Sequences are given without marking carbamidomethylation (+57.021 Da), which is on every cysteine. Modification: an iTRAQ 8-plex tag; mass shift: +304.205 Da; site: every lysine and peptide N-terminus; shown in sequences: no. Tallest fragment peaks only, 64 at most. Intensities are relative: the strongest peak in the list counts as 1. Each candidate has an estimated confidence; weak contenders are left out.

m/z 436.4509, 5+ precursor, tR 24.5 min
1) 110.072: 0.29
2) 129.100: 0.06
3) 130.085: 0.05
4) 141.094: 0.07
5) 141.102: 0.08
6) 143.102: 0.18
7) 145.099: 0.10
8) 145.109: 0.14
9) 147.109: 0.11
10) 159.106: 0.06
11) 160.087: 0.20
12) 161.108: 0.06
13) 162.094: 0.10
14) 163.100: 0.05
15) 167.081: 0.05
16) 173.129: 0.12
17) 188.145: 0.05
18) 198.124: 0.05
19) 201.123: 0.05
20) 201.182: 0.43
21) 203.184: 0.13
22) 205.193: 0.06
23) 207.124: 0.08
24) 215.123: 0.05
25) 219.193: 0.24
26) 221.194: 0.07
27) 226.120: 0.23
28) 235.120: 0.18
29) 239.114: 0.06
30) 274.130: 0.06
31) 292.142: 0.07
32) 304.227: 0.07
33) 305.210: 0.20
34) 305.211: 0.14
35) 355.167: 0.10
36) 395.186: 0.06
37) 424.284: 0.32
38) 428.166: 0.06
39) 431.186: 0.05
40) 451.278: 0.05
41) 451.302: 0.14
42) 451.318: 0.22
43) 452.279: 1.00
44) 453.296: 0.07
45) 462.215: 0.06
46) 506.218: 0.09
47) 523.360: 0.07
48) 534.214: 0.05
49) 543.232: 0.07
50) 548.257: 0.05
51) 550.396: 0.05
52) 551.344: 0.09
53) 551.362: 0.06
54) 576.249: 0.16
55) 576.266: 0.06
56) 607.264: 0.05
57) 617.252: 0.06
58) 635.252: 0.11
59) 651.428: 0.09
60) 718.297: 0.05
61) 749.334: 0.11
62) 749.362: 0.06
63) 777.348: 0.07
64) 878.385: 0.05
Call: FVPQEMGPHTVTVK, good, 90%
Chemical formula: C85[13C]14H160N24[15N]2O26S
Backbone bonds with an ion: 5 of 13
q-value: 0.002
From protein: Filamin-C (Flnc, Q8VHX6)
Position in protein: 2279-2292
Residues whose order the peaks leave open: P3-V11
Fragment assignments: 110.07 is imm(H) | 305.21 is whole tag | 424.28 is a(1) | 451.32 is y(1) | 452.28 is b(1) | 523.36 is a(2) | 550.40 is y(2) | 551.34 is b(2) | 651.43 is y(3)

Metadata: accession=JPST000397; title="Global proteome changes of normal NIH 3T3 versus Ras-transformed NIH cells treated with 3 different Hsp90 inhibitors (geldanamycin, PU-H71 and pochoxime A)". The analysed material came from Mus musculus. Recorded for this sample: material: cultured fibroblast cells; time: 24 h treatment; medium: DMEM with 10% fetal bovine serum; mixed in run: normal NIH-3T3 and Ras-transformed NIH-3T3 cells treated with vehicle (DMSO), geldanamycin, PU-H71 or pochoxime A. Cleaved with trypsin. Run on TripleTOF 5600.